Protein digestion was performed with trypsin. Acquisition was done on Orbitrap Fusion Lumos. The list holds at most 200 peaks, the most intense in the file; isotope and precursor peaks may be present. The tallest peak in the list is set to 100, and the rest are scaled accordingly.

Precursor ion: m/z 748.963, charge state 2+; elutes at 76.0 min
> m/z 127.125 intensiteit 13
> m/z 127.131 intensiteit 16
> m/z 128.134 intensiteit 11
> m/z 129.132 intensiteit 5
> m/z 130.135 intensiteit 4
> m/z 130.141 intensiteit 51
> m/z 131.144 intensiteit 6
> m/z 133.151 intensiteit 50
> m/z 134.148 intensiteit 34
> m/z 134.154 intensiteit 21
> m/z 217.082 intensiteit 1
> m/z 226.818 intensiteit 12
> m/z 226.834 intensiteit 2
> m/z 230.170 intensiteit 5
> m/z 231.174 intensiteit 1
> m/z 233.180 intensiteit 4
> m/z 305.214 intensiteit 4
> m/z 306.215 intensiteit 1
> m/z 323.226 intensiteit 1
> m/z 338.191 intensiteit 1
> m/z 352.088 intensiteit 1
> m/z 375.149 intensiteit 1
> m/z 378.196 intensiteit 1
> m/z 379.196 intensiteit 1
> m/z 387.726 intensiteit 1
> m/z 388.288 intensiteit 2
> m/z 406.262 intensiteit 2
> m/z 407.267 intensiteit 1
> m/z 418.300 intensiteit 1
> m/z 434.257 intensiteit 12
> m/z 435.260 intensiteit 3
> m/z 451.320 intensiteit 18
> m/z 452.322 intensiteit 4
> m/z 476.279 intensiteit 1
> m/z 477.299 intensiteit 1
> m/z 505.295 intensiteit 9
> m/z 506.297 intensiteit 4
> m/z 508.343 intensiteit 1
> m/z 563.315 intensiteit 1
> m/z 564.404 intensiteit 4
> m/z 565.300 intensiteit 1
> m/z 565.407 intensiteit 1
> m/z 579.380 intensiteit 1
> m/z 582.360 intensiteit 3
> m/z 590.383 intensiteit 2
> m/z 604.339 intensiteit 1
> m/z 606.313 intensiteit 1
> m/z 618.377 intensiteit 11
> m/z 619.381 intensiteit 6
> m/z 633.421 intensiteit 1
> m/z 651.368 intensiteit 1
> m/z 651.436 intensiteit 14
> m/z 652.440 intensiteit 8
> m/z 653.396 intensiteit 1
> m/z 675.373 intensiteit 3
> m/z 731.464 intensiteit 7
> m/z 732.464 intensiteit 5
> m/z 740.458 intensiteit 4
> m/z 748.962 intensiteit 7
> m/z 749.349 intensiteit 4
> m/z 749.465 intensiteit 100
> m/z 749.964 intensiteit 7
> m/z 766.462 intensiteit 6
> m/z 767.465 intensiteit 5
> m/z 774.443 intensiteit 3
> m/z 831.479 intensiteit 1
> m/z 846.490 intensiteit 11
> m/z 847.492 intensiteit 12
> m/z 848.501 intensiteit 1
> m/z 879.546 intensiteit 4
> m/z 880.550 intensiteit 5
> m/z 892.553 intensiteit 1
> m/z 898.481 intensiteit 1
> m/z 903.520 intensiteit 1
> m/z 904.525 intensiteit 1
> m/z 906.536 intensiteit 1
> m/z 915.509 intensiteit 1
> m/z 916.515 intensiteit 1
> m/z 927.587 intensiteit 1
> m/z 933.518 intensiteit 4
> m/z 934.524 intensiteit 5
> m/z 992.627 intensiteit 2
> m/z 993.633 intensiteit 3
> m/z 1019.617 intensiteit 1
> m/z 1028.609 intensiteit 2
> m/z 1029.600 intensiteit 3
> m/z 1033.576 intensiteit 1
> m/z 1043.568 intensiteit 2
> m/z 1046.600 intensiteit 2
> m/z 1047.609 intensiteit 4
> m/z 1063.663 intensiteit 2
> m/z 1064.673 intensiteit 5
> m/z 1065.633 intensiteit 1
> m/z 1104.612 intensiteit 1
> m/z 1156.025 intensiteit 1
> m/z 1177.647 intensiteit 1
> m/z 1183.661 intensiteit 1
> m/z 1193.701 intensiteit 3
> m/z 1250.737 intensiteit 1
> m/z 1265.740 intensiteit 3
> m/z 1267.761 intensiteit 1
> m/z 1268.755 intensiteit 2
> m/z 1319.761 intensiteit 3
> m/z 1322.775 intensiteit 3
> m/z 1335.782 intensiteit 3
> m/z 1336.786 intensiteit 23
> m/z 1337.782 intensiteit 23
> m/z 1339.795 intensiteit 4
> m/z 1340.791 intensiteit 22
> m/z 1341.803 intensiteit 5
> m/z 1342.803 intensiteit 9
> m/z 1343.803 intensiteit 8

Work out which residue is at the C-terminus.
Lysine, written K.

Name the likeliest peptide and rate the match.
(+304.21)-EALLDSLK(+304.21)
Confidence in the match: 0.99

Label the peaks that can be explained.
  451.32 y1
  564.40 y2
  651.44 y3
  766.46 y4
  879.55 y5
  992.63 y6
  1063.66 y7
  434.26 b1
  505.30 b2
  618.38 b3
  731.46 b4
  846.49 b5
  933.52 b6
  1046.60 b7
  633.42 y3-H2O
  915.51 b6-H2O
  406.26 a1
  477.30 a2
  590.38 a3
  748.96 p++
  305.21 tag ion
  127.13 tag reporter
  127.13 tag reporter
  128.13 tag reporter
  129.13 tag reporter
  130.14 tag reporter
  130.14 tag reporter
  131.14 tag reporter
  133.15 tag reporter
  134.15 tag reporter
  134.15 tag reporter
  306.22 tag ion M+1
  407.27 a1 M+1
  435.26 b1 M+1
  452.32 y1 M+1
  506.30 b2 M+1
  565.41 y2 M+1
  619.38 b3 M+1
  652.44 y3 M+1
  732.46 b4 M+1
  767.47 y4 M+1
Another precursor seems to contribute: (+304.21)-NGQAVGTNTIGSSEAC(+57.02)MLGGMAMK(+304.21), charge 4, m/z 749.12; its peaks: b2 476.28, y2 582.36, b3 604.34, y3 653.40, b4 675.37, b5 774.44, y6 898.48